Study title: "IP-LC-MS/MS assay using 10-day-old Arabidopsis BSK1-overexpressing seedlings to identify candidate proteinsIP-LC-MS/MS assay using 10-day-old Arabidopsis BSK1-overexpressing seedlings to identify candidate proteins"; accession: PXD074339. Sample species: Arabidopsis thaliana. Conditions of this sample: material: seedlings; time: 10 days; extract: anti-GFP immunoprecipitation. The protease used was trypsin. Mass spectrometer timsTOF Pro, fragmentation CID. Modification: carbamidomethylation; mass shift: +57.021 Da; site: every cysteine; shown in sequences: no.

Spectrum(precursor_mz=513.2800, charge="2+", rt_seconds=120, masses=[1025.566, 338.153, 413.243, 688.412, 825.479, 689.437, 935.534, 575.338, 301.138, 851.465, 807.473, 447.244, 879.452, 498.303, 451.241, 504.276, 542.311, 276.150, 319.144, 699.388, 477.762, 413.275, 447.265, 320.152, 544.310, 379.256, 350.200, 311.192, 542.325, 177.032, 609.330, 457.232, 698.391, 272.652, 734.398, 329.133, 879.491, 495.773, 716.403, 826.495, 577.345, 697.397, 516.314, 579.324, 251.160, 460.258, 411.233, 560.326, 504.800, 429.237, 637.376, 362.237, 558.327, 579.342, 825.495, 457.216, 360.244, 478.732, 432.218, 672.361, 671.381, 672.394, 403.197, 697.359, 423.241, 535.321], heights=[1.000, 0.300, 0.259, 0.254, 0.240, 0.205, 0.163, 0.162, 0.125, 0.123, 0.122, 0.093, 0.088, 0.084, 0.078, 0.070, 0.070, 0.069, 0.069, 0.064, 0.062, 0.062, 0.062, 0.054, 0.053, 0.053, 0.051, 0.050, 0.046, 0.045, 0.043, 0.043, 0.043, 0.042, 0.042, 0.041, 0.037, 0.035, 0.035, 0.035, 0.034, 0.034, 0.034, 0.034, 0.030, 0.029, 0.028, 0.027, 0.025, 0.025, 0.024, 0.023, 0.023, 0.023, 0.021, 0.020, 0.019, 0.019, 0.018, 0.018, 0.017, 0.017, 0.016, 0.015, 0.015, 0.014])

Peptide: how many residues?
A total of 8 residues.

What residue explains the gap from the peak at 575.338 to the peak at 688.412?
A residue mass of 113.084, that of leucine or isoleucine (L/I), matches the observed gap of 113.074.

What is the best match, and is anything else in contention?
1. AEHIKHYK (high)

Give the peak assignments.
- b3, 338.153
- y6++, 413.243
- a4, 423.241
- y3, 447.244
- b4, 451.241
- y7++, 477.762
- prec-H2O++, 504.276
- int IKHY, 542.311
- y4, 575.338
- b5, 579.324
- y5-NH3, 671.381
- y5, 688.412
- b6-H2O, 698.391
- b6, 716.403
- y6, 825.479
- b7, 879.452
- prec, 1025.566

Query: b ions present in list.
b3, b4, b5, b6 and b7.

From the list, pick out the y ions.
y3, y4, y5, y6 and y7.